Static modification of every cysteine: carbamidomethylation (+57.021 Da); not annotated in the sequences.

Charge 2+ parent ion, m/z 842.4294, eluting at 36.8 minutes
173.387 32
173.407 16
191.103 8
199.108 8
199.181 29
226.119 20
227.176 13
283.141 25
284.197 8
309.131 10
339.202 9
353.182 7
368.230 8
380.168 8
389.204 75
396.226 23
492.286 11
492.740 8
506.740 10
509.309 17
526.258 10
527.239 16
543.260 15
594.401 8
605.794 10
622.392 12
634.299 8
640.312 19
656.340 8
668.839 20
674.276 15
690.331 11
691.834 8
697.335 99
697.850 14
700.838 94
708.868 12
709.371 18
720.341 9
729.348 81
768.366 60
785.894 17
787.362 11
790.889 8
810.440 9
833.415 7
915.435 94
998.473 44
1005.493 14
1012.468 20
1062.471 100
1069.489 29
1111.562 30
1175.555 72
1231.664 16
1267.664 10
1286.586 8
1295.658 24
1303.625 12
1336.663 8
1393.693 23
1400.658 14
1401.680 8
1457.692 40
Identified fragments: y2 191.10, y4 389.20, y5 526.26, y7 640.31, y8 697.34, y9 768.37, y10 915.44, y11 1062.47, y12 1175.56, y13 1303.63, y14 1400.66, y14++ 700.84, y15 1457.69, y15++ 729.35, y16++ 785.89, b2 227.18, b3 284.20, b5 509.31, b6 622.39, b13 1295.66, y11-CH4SO 998.47, y12-CH4SO 1111.56, y13-NH3 1286.59, y14-CH4SO 1336.66, y14-CH4SO++ 668.84, y14-H2O++ 691.83, y15-CH4SO 1393.69, y15-H2O++ 720.34, b5-NH3 492.29, b13-CH4SO 1231.66, a2 199.18, a6 594.40, a13 1267.66, internal PT 199.11, internal PQ 226.12, internal GPQ 283.14, internal GGGH 309.13, internal PQL 339.20, internal LGPQ 396.23
Candidates: {"LLGPQLM[Oxidation]FAGGGHPTTA": "99%"}
Mods: oxidation on M7
Molecular formula: C75H118N20O22S
Error: -0.5 ppm
Share of listed intensity explained: 79%
Backbone bonds with an ion: 13 of 16
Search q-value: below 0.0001
Protein: Prolipoprotein diacylglyceryl transferase (lgt, A0A0D8FWM8)

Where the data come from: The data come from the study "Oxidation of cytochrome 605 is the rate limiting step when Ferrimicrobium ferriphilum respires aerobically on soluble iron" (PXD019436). The specimen is from Ferrimicrobium acidiphilum DSM 19497. Sample details: run type: fraction series; strain: DSM 19497; material: cells; fraction: basic reverse phase fraction 02. Proteins were cut into peptides with trypsin. MS2 spectra: HCD, acquired on Orbitrap Fusion.